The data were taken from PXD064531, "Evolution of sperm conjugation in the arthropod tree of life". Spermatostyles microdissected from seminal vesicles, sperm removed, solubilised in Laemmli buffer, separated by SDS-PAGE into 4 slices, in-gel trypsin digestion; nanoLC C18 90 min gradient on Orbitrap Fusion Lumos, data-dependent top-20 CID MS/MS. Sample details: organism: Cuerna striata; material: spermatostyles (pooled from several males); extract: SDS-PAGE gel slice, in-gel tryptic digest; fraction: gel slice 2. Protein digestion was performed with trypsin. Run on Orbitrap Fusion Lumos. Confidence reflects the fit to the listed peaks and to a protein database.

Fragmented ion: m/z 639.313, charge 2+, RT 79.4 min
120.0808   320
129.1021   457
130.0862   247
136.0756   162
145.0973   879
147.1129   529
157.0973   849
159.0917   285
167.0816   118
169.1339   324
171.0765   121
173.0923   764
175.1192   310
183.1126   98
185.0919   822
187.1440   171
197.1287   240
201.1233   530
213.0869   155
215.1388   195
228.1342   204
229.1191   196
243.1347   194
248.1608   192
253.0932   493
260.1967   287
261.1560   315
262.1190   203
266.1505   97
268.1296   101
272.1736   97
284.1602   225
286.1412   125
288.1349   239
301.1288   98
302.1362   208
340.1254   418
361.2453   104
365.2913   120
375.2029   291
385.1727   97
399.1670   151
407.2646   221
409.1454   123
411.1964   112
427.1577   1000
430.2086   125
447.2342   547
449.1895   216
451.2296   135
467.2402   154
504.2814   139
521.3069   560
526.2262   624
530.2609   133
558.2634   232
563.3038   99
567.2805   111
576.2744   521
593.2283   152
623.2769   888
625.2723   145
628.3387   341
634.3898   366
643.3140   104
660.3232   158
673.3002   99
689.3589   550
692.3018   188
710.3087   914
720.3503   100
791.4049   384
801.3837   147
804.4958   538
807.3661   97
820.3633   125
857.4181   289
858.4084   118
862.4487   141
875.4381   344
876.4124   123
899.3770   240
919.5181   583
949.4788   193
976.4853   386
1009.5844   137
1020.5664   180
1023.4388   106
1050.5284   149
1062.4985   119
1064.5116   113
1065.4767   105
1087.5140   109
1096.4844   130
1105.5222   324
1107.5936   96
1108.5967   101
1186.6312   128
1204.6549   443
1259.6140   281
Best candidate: TAETWLEWNK (confident, 99%)
Modifications: none | Calculated mass: 1276.6088 Da | Protein: Uncharacterized protein (g.18969, A0A1B6GAQ8)
Peak identities: 147.1129 is y1+; 261.1560 is y2+; 447.2342 is y3+; 576.2744 is y4+; 689.3589 is y5+; 875.4381 is y6+; 976.4853 is y7+; 1105.5222 is y8+; 173.0923 is b2+; 302.1362 is b3+; 129.1021 is y1-H2O+; 130.0862 is y1-NH3+; 430.2086 is y3-NH3+; 558.2634 is y4-H2O+; 857.4181 is y6-H2O+; 858.4084 is y6-NH3+; 1087.5140 is y8-H2O+; 385.1727 is b4-H2O+; 145.0973 is a2+; 530.2609 is int ETWL; 159.0917 is imm W